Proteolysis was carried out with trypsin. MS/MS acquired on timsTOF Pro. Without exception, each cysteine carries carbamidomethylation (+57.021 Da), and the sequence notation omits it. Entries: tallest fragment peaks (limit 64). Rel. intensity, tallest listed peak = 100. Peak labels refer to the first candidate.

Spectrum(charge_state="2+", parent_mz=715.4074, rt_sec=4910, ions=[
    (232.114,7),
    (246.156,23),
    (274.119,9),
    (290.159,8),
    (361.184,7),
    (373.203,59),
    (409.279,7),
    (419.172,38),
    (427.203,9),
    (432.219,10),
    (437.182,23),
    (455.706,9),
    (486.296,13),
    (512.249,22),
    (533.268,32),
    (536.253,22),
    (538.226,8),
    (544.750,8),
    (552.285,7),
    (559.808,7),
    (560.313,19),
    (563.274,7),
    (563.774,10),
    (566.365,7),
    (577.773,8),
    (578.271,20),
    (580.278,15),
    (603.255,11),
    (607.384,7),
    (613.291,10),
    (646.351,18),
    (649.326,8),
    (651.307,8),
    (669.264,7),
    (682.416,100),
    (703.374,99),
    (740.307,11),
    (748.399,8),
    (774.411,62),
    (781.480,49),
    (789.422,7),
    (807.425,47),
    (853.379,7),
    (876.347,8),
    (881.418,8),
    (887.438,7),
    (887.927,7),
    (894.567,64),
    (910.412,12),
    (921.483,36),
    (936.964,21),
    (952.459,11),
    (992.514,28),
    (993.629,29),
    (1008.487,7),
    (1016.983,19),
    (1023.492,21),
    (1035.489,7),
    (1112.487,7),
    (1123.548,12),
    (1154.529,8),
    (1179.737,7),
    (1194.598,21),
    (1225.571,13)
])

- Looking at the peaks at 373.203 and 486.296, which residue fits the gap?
  Delta = 113.093; match: leucine or isoleucine (L/I) (residue mass 113.084).

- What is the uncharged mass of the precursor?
  It is 1428.800 Da, since (m/z − 1.00728) × 2 gives that value.

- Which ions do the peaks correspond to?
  [(373.203, "y3 +PEK"), (486.296, "y4 +L"), (682.416, "y6 +PV"), (781.480, "y7 +V"), (894.567, "y8 +I"), (993.629, "y9 +V"), (1179.737, "y10 +W"), (437.182, "b3 +YSW"), (536.253, "b4 +V"), (649.326, "b5 +I"), (748.399, "b6 +V"), (419.172, "b3-H2O"), (409.279, "internal-VIVP")]

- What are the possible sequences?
  YSWVIVPVLPEK (confidence 0.99)
Looks chimeric with: ICVLDDHVAMAFAGLTADAR, 3+, precursor 716.02. Ions: y2 246.156, y3 361.184, y4 432.219, y5 533.268, y6 646.351, y7 703.374, y8 774.411, y9 921.483, b8 952.459, y10 992.514, b9 1023.492, b10 1154.529, y12 1194.598, b11 1225.571